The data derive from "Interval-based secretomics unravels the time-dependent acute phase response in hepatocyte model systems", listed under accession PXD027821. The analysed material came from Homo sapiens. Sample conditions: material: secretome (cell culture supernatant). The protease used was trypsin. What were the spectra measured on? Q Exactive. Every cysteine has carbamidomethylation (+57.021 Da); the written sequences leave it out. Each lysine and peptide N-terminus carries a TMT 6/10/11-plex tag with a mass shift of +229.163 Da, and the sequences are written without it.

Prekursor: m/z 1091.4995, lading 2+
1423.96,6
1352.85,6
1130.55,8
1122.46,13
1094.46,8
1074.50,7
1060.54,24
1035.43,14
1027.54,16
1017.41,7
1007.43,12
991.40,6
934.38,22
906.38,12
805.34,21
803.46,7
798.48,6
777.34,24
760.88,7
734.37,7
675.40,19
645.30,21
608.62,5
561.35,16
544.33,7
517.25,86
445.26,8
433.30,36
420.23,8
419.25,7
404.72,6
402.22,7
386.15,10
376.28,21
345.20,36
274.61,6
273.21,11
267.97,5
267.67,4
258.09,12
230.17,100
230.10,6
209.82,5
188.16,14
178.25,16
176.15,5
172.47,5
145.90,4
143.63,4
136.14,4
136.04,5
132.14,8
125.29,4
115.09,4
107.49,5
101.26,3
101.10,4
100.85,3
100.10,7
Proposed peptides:
1) DGDQCETSPCQNQGK (confidence 0.99)
Molecular formula: C80[13C]8H142N24[15N]2O34S2
Monoisotopic mass: 2180.9832 Da
Matched intensity: 71%
Bonds covered: 13 of 14
Protein: Coagulation factor X (F10, P00742)
Matched peaks:
1423.96,6 [unknown]
1352.85,6 [unknown]
1130.55,8 [y8-NH3+]
1122.46,13 [b8+]
1094.46,8 [a8+]
1074.50,7 [unknown]
1060.54,24 [y7+]
1035.43,14 [b7+]
1027.54,16 [unknown]
1017.41,7 [b7-H2O+]
1007.43,12 [a7+]
991.40,6 [unknown]
934.38,22 [b6+]
906.38,12 [a6+]
805.34,21 [b5+]
803.46,7 [y5+]
798.48,6 [unknown]
777.34,24 [a5+]
760.88,7 [unknown]
734.37,7 [unknown]
675.40,19 [y4+]
645.30,21 [b4+]
608.62,5 [unknown]
561.35,16 [y3+]
544.33,7 [y3-NH3+]
517.25,86 [b3+]
445.26,8 [unknown]
433.30,36 [y2+]
420.23,8 [unknown]
419.25,7 [unknown]
404.72,6 [unknown]
402.22,7 [b2+]
386.15,10 [int. PCQ]
376.28,21 [y1+]
345.20,36 [b1+]
274.61,6 [unknown]
273.21,11 [unknown]
267.97,5 [unknown]
267.67,4 [unknown]
258.09,12 [int. PC]
230.17,100 [whole tag]
230.10,6 [int. PC-CO]
209.82,5 [unknown]
188.16,14 [unknown]
178.25,16 [unknown]
176.15,5 [unknown]
172.47,5 [unknown]
145.90,4 [unknown]
143.63,4 [unknown]
136.14,4 [unknown]
136.04,5 [unknown]
132.14,8 [unknown]
125.29,4 [unknown]
115.09,4 [unknown]
107.49,5 [unknown]
101.26,3 [unknown]
101.10,4 [unknown]
100.85,3 [unknown]
100.10,7 [unknown]